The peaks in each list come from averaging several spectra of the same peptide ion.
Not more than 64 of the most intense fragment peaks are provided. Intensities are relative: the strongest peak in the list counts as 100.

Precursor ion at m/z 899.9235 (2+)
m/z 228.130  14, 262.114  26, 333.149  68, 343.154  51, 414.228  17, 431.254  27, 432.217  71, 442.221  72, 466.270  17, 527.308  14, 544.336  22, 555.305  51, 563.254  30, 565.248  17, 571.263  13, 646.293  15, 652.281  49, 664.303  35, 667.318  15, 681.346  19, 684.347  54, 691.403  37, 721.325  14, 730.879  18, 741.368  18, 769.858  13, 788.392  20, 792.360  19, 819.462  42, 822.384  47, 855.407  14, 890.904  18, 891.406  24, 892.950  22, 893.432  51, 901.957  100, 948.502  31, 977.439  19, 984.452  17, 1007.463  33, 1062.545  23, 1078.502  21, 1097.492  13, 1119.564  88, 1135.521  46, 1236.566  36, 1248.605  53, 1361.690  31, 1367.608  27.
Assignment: NFAVMTGANAGISC(cam)VMR (high, 99%)
PTMs: carbamidomethylation on C14
Formula: C74H123N23O23S3
Calculated mass: 1797.8324 Da
Share of listed intensity explained: 39%
Order taken from the database: N1-F2, N9-A10, G11-I12, C14-R17
Fragment assignments: y4 = 565.248 | y5 = 652.281 | y7 = 822.384 | y9 = 1007.463 | y10 = 1078.502 | y11 = 1135.521 | y12 = 1236.566 | y13 = 1367.608 | b2 = 262.114 | b3 = 333.149 | b4 = 432.217 | b5 = 563.254 | b6 = 664.303 | b7 = 721.325 | b8 = 792.360 | b10 = 977.439 | b6-H2O = 646.293 | parent-H2O²⁺ = 890.904 | parent-NH3²⁺ = 891.406

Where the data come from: The sample was sourced from Zea mays. Fragmentation = CID.